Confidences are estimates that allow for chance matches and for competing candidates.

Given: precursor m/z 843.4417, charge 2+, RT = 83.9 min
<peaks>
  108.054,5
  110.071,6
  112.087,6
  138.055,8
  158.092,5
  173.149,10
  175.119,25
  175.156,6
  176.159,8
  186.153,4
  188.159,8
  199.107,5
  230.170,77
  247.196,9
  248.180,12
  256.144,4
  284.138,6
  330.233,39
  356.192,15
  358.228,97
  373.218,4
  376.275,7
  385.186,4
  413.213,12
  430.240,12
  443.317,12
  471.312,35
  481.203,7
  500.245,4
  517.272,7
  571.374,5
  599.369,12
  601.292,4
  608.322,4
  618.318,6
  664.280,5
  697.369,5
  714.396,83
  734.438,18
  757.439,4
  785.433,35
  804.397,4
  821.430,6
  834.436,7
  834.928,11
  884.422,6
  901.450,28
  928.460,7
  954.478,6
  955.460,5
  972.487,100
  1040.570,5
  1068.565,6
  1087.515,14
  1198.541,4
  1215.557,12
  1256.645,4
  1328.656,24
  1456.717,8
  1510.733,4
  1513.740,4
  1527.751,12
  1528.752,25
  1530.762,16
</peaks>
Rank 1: [TMT6plex]-QLQDAPWTSGPTR (99%)
Mods: a TMT 6/10/11-plex tag on the N-terminus
Elemental formula: C71[13C]4H117N20[15N]O23
Mass error: -2.8 ppm
Bond coverage: 11 of 12
Protein match: E3 ubiquitin-protein ligase TRIM56 (Trim56, Q80VI1)
Residues: 334-346
Taxon: Mus musculus
Order not fixed by the main ion series: P11-T12
Peak labels:
972.487	y9
358.228	b1
714.396	b4
230.170	tag ion
330.233	a1
471.312	b2
785.433	b5
901.450	y8
175.119	y1
1328.656	y12
356.192	y3-NH3
1087.515	y10
599.369	b3
413.213	y4-NH3
443.317	a2
430.240	y4
834.928	p-NH3++
517.272	y5
834.436	p-H2O++
884.422	y8-NH3
954.478	y9-H2O
618.318	y6
284.138	int. PW
112.087	Imm-R-NH3
1068.565	b7
158.092	y1-NH3
697.369	b4-NH3
1040.570	a7
955.460	y9-NH3
571.374	a3
199.107	int. PT
601.292	y6-NH3
757.439	a5
1198.541	y11-NH3
500.245	y5-NH3
804.397	y7
385.186	int. PWT
256.144	int. PW-CO
373.218	y3
1256.645	b9

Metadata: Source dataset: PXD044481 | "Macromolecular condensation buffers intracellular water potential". The sample under study is from Mus musculus. Conditions of this sample: material: primary lung fibroblasts; tmt channels: control, hypoosmotic, hyperosmotic, low temperature, high temperature (duplicates) mixed in one run. Protease: trypsin. MS2 spectra: HCD, acquired on Q Exactive.